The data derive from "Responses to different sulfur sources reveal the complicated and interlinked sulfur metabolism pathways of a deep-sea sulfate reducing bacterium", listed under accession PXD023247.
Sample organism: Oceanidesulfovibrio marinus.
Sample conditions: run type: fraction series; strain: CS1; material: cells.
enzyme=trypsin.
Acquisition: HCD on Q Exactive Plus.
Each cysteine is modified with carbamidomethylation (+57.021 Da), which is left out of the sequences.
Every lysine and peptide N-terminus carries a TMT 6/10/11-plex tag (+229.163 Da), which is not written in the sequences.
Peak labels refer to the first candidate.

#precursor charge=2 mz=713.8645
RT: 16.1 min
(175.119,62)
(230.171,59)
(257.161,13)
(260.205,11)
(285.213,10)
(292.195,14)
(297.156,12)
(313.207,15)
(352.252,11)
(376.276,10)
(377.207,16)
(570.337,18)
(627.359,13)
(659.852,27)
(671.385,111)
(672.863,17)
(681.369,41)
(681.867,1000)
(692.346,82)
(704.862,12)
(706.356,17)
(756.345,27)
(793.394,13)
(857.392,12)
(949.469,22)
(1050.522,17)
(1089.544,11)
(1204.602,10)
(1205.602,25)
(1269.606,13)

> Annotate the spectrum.
175.119 y1 +R, 570.337 y5, 671.385 y6 +T, 949.469 y8 +YD, 1050.522 y9 +T, 377.207 b1 +M(+15.99), 756.345 b4 +TYD, 857.392 b5 +T, 257.161 y2-NH3, 692.346 b4-CH4SO, 793.394 b5-CH4SO, 1089.544 b8-CH4SO, 681.867 p-CH4SO++, 704.862 p-H2O++, 230.171 cleaved tag

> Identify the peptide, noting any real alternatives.
M(+15.99)TYDTPAQVR
Conf.: 99%

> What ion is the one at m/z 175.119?
The identity of the m/z 175.119 peak is y1: the last residue (R), charge 1+.

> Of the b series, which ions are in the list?
b1, b4 and b5.

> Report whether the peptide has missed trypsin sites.
No.

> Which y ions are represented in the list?
y1, y5, y6, y8 and y9.